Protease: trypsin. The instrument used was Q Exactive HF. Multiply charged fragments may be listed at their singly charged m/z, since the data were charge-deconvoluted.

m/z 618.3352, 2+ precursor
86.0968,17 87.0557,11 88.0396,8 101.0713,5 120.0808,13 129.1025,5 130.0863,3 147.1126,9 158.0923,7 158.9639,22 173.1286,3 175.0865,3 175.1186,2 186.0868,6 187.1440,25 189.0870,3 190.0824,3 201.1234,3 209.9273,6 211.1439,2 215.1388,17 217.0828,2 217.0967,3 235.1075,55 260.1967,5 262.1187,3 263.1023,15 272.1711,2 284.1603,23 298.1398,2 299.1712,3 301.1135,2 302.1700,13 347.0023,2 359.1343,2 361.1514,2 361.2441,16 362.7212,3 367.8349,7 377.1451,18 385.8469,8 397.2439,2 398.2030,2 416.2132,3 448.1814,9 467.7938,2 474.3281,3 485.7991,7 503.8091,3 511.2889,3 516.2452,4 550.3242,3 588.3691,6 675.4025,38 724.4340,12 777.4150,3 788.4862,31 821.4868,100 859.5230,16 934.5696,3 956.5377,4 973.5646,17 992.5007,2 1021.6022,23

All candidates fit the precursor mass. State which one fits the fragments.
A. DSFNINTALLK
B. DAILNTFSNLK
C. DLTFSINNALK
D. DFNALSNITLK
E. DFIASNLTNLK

The answer is D, DFNALSNITLK. Matched b and y ions per candidate: 2 for A, 2 for B, 2 for C, 12 for D and 5 for E.

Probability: 0.99
Fragment assignments: 147.1126 is y1; 260.1967 is y2; 361.2441 is y3; 474.3281 is y4; 588.3691 is y5; 675.4025 is y6; 788.4862 is y7; 859.5230 is y8; 973.5646 is y9; 263.1023 is b2; 377.1451 is b3; 448.1814 is b4; 129.1025 is y1-H2O; 130.0863 is y1-NH3; 956.5377 is y9-NH3; 359.1343 is b3-H2O; 88.0396 is a1; 235.1075 is a2; 158.0923 is internal NA-CO; 173.1286 is internal LS-CO; 186.0868 is internal NA; 187.1440 is internal IT-CO; 201.1234 is internal LS; 215.1388 is internal IT; 262.1187 is internal FN; 299.1712 is internal NAL; 416.2132 is internal SNIT; 86.0968 is imm. L/I; 87.0557 is imm. N; 120.0808 is imm. F